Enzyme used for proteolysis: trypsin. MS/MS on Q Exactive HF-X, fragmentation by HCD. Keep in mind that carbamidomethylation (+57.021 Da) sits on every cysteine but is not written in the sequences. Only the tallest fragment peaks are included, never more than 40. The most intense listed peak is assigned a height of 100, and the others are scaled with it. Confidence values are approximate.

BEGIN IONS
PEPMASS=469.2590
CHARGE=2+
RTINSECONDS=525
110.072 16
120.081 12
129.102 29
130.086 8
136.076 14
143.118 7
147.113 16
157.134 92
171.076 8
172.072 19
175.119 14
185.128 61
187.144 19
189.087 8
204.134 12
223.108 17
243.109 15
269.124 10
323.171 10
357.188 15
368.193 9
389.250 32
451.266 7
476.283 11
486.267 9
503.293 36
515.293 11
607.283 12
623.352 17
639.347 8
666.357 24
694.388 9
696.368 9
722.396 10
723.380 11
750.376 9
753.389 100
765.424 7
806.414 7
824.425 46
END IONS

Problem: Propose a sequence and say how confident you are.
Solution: LASYNK(gg)K - confident

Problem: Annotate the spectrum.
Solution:
m/z 129.102: y(1)-H2O
m/z 130.086: y(1)-NH3
m/z 136.076: imm. Y
m/z 147.113: y(1)
m/z 157.134: a(2)
m/z 185.128: b(2)
m/z 357.188: int NK(gg)
m/z 368.193: y(5)-H2O++
m/z 389.250: y(2)
m/z 486.267: y(3)-NH3
m/z 503.293: y(3)
m/z 607.283: int SYNK(gg)
m/z 666.357: y(4)
m/z 753.389: y(5)
m/z 806.414: y(6)-H2O
m/z 824.425: y(6)

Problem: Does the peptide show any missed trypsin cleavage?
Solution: There are none.

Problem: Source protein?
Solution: Histone H2B (A0A0F7SVE7), residues 107 to 113; number of other genes with the same peptide: 2.